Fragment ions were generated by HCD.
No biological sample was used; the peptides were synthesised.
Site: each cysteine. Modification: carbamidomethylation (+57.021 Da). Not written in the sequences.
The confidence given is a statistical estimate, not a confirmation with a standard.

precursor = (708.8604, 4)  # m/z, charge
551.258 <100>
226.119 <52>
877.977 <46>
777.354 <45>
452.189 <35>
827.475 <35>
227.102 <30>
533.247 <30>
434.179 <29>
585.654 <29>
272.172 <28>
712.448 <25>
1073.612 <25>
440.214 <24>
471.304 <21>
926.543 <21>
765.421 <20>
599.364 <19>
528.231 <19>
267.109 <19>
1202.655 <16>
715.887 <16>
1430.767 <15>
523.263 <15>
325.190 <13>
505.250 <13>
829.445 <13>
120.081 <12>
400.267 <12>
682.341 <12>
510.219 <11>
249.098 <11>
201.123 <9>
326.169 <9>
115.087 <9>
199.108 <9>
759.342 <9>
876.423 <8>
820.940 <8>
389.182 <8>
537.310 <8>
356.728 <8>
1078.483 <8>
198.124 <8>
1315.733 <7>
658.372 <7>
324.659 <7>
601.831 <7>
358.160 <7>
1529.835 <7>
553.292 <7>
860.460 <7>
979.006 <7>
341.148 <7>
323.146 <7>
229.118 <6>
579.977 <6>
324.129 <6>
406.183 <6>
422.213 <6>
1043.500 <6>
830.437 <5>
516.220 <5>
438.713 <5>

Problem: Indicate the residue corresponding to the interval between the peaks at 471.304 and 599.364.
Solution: Subtraction gives 128.060, which matches the residue mass of glutamine (Q) (128.059).

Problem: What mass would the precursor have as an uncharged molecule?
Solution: 2831.412 Da [(m/z − 1.00728) × 4].

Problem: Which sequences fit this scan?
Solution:
#1 EHGQVPEVSDPQVDLEFVDLQAKPR	almost certain, 99%

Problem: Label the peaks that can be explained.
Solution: 551.258: b5, 226.119: internal PQ, 877.977: y15²⁺, 777.354: b7, 452.189: b4, 827.475: y7, 227.102: internal PE, 533.247: b5-H2O, 434.179: b4-H2O, 585.654: y15³⁺, 272.172: y2, 712.448: y6, 1073.612: y9, 440.214: internal DPQV, 471.304: y4, 926.543: y8, 765.421: y13²⁺, 599.364: y5, 528.231: internal PEVSD, 267.109: b2, 1202.655: y10, 715.887: y12²⁺, 1430.767: y12, 523.263: a5, 325.190: internal QVP, 829.445: y14²⁺, 120.081: F immonium, 400.267: y3, 682.341: internal PQVDLE, 249.098: b2-H2O, 201.123: internal EV-CO, 326.169: internal VPE, 199.108: internal PE-CO, 759.342: b14²⁺, 876.423: b8, 820.940: y14-NH3²⁺, 389.182: b7²⁺, 537.310: y9²⁺, 356.728: y6²⁺, 1078.483: b10, 198.124: internal PQ-CO, 1315.733: y11, 658.372: y11²⁺, 324.659: b6²⁺, 601.831: y10²⁺, 358.160: internal DLE, 1529.835: y13, 979.006: y17²⁺, 341.148: internal DPQ, 323.146: internal HGQ, 229.118: internal EV, 324.129: b3, 422.213: internal HGQV, 438.713: b8²⁺

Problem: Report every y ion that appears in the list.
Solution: y2, y3, y4, y5, y6, y7, y8, y9, y10, y11, y12, y13, y14, y15 and y17.